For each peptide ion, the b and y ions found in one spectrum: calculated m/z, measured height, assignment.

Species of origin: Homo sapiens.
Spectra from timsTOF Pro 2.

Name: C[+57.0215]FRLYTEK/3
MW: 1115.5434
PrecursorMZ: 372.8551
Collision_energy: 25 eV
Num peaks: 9
276.155 29 y_2
377.203 100 y_3
405.229 35 y_6++
464.207 29 b_3
478.764 38 y_7++
540.266 23 y_4
577.292 32 b_4
653.350 22 y_5
740.355 35 b_5

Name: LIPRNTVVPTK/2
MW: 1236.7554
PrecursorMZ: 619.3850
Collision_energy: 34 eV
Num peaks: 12
248.160 38 y_2
345.213 74 y_3
444.282 39 y_4
480.329 21 b_4
594.372 37 b_5
695.420 32 b_6
794.488 30 b_7
893.557 100 b_8
914.542 17 y_8
990.609 14 b_9
1011.595 30 y_9
1091.657 16 b_10

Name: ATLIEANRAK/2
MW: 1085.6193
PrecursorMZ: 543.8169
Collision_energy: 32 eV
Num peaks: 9
399.260 33 b_4
488.294 37 y_4
559.331 36 y_5
688.374 100 y_6
801.458 97 y_7
869.484 25 b_8
914.542 60 y_8
940.521 29 b_9
1015.589 20 y_9

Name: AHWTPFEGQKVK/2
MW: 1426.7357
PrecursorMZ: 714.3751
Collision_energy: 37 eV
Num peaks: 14
209.103 43 b_2
374.276 37 y_3
395.183 36 b_3
496.230 67 b_4
559.356 42 y_5
688.399 32 y_6
835.467 25 y_7
869.394 25 b_7
926.416 34 b_8
932.520 35 y_8
1033.568 100 y_9
1054.474 11 b_9
1219.647 31 y_10
1281.637 25 b_11